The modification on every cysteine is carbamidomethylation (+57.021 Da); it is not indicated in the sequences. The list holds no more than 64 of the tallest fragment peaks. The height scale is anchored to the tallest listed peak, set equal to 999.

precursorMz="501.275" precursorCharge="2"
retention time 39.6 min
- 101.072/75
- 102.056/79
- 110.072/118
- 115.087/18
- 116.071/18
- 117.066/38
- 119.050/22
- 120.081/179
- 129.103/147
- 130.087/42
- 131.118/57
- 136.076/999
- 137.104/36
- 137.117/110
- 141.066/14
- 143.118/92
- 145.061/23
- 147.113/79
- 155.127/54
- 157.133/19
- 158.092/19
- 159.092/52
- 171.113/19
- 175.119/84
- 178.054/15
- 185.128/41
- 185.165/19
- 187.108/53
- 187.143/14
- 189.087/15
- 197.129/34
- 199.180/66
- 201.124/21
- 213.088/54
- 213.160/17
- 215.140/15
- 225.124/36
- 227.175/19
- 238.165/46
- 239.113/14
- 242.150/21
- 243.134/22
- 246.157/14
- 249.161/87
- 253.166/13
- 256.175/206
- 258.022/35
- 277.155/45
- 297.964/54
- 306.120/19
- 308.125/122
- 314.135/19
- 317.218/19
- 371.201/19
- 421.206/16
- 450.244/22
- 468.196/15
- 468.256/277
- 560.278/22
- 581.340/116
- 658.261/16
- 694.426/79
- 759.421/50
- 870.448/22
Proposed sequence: SGYLLPDTK(+8) [99%]
Modifications: a heavy SILAC label on K9
Calculated monoisotopic mass: 1000.5321 Da
Share of listed intensity explained: 57%
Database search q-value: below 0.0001
Order not shown by the fragments: S1-G2
Identified fragments: 117.066: a2, 136.076: immonium Y, 137.117: y1-H2O, 145.061: b2, 155.127: y1, 199.180: LL-CO internal, 213.088: PD internal, 227.175: LL internal, 238.165: y2-H2O, 249.161: YL-CO internal, 256.175: y2, 277.155: YL internal, 308.125: b3, 314.135: PDT internal, 371.201: y3, 421.206: b4, 450.244: y4-H2O, 468.256: y4, 581.340: y5, 694.426: y6

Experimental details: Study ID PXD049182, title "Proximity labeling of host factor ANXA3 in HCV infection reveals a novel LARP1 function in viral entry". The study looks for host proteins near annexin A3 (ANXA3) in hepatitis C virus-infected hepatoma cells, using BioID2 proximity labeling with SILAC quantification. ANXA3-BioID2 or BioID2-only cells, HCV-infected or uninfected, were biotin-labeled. Experimental condition: organism: Homo sapiens; hepatitis C virus; strain: Huh7.5; material: cell lysate streptavidin pull-down; extract: biotinylated proteins, streptavidin enrichment, in-gel trypsin digest. For digestion, trypsin was used. The instrument in this experiment was Q Exactive; ions were fragmented by HCD.